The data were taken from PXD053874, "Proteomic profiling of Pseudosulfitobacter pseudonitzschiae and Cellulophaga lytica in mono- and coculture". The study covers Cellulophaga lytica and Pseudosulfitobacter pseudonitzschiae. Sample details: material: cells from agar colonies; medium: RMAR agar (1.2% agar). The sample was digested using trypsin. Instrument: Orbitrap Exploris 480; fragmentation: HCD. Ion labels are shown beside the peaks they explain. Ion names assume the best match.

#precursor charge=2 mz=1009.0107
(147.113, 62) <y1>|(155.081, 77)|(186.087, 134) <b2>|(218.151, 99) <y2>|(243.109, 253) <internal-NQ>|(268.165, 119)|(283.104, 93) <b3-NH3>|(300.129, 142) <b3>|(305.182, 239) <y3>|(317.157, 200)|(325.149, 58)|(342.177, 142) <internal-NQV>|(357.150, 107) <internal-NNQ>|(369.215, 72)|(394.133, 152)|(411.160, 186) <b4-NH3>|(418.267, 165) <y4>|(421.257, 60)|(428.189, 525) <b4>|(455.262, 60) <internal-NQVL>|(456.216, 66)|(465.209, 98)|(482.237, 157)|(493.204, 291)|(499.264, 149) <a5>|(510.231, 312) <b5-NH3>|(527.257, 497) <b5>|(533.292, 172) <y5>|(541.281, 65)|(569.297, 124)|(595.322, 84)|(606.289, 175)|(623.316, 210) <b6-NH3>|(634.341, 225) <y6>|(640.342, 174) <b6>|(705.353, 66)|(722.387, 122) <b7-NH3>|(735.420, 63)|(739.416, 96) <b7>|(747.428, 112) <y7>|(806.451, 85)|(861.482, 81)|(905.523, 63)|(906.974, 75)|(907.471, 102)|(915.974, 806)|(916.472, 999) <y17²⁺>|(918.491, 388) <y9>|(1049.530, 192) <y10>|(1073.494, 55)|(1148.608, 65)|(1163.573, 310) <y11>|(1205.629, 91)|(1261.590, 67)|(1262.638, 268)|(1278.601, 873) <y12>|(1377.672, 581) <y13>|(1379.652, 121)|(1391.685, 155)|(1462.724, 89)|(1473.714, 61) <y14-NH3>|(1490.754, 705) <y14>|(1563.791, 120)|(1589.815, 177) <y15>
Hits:
  ANNQVLVDNMGNLTDLSAK	99%
Modifications: none | Molecular formula: C83H141N25O31S | Matched intensity: 67% | Bonds covered: 16 of 18 | Protein match: OmpA/MotB domain protein (Celly_2774, F0RB14) | Protein positions: 73-91 | Neutral mass: 2016.007 Da | Stretches of unproven order: A1-N2, G11-N12
Likely also present: SVPGITAEGGGGEVASNIFVR (2+, m/z 1009.02): y3 at 421.257 | y6 at 735.420 | y7 at 806.451 | y8 at 905.523 | y11 at 1148.608 | y12 at 1205.629 | y14 at 1391.685 | y15 at 1462.724